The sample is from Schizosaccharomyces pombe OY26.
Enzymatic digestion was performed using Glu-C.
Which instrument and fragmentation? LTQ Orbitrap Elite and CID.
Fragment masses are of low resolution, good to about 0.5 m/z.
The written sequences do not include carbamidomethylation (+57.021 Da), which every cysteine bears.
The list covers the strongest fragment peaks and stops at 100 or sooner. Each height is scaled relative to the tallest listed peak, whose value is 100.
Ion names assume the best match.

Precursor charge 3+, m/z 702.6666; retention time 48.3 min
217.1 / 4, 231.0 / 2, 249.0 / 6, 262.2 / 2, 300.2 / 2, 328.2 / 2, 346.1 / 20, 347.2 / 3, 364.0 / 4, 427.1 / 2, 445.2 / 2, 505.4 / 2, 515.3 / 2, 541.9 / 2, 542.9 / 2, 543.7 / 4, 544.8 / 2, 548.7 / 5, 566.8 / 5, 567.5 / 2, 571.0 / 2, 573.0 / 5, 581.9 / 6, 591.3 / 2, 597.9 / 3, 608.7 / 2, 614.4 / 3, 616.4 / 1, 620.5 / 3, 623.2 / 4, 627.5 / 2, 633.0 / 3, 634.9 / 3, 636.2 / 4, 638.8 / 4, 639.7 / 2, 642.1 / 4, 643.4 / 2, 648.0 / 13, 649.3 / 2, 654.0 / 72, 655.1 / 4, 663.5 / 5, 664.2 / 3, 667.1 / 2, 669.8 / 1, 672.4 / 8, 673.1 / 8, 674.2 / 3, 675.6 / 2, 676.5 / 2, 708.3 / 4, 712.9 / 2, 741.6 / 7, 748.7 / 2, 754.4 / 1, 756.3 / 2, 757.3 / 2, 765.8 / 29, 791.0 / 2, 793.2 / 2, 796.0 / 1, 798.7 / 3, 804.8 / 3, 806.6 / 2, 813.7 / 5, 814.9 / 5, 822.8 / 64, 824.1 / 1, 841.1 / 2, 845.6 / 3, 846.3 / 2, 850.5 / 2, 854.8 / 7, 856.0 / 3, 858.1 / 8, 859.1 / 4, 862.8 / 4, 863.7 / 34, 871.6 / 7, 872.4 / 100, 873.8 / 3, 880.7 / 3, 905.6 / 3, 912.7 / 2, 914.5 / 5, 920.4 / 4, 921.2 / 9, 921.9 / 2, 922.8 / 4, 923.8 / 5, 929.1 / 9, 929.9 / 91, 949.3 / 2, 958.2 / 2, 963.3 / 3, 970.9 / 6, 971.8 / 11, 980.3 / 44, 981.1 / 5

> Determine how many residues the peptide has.
Number of residues: 20.

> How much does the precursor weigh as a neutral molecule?
Taking the proton mass 1.00728 off the m/z and then multiplying by 3 gives 2104.978 Da.

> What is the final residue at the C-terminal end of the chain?
E, that is, glutamate.

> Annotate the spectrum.
249.0 [y2], 346.1 [y3-H2O], 591.3 [b5], 654.0 [y19^3+ or b19^3+], 765.8 [b15^2+], 822.8 [b16^2+], 872.4 [b17^2+], 929.9 [b18^2+], 963.3 [y9], 971.8 [b19-NH3^2+ or y19-NH3^2+], 980.3 [y19^2+ or b19^2+]

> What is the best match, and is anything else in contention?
{"FNSKNGPGQRGTVADNVDTE": "99%"}

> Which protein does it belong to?
Ribosome assembly protein rrb1 (rrb1, Q9P783), residues 12 to 31.